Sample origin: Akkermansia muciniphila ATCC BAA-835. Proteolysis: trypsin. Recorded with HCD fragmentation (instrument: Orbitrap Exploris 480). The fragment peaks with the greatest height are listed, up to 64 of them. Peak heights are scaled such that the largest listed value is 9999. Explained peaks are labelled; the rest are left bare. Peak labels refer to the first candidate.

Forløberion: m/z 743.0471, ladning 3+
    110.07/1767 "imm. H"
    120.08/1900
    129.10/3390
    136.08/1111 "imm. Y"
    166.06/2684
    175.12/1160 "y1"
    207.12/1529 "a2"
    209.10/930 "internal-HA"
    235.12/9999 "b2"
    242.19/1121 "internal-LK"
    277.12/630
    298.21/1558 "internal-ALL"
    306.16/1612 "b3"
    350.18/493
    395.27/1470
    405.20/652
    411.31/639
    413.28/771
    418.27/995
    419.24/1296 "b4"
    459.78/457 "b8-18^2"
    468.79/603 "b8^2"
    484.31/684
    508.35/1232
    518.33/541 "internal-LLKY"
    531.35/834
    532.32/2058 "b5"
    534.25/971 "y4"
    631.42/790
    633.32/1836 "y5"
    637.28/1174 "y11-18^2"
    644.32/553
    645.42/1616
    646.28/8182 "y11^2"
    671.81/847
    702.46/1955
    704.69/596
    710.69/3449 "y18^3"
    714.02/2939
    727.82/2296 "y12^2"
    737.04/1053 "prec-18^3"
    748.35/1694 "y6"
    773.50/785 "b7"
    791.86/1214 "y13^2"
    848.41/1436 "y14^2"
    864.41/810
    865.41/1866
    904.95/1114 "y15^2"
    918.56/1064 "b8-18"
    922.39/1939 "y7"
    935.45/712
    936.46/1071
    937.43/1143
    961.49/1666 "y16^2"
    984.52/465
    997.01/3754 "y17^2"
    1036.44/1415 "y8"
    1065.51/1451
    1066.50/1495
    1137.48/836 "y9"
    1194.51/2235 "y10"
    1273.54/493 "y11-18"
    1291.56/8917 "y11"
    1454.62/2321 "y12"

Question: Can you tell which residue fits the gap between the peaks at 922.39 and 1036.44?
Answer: It works out to 114.05, which fits asparagine (N) (residue mass 114.04).

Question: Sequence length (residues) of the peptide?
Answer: Length: 19 residues.

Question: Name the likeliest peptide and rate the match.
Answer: PHALLLKYPGTNC[Propionamide]DVETER
Confidence: good, 90%
Lower-ranked matches: n/a